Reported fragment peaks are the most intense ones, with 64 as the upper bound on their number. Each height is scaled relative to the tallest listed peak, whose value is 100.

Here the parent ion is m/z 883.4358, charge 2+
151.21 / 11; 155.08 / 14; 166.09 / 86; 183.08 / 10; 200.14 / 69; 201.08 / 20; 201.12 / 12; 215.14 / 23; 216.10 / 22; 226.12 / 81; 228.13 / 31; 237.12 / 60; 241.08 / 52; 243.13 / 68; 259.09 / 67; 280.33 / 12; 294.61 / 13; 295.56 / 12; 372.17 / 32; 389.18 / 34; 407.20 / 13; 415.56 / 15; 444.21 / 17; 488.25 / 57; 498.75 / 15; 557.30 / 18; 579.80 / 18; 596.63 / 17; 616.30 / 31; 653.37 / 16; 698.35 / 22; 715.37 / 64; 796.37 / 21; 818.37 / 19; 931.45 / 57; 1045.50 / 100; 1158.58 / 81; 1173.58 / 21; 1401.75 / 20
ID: NLPQYVSNELLEEAF
Chance of being right: 99%
Close rivals: none in contention
Modified residues: none
Molecular formula: C80H120N18O27
Error: +0.0 ppm
Intensity explained: 70%
Backbone bonds with an ion: 7 of 14
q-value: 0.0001
Source protein: Non-POU domain-containing octamer-binding protein (NONO, Q15233)
Precursor neutral mass: 1764.857 Da
Residues whose order the peaks leave open: N1-L2, P3-Y5, S7-E9, L11-E13
Peaks accounted for:
ion	m/z
y1	166.09
y2	237.12
b2	228.13
b5	616.30
b6	715.37
b9	1045.50
b10	1158.58
b6-NH3	698.35
a2	200.14
internal-EA-H2O	183.08
internal-EA	201.08
internal-EL-CO	215.14
internal-PQ	226.12
internal-EE-H2O	241.08
internal-EL	243.13
internal-EE	259.09
internal-LEE	372.17
internal-PQY	389.18
internal-SNEL	444.21

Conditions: Derived from Homo sapiens. Recorded for this sample: strain: HCT116; material: cells; treatment: doxorubicin and biotin; dose: doxorubicin 1 µM; biotin 50 µM; time: 24 h; medium: McCoy's 5A with dialyzed FBS; extract: streptavidin enrichment of biotinylated proteins. The protease used was trypsin. The experiment used Q Exactive as its mass spectrometer. Charge deconvolution was applied to those fragments whose charge was readable.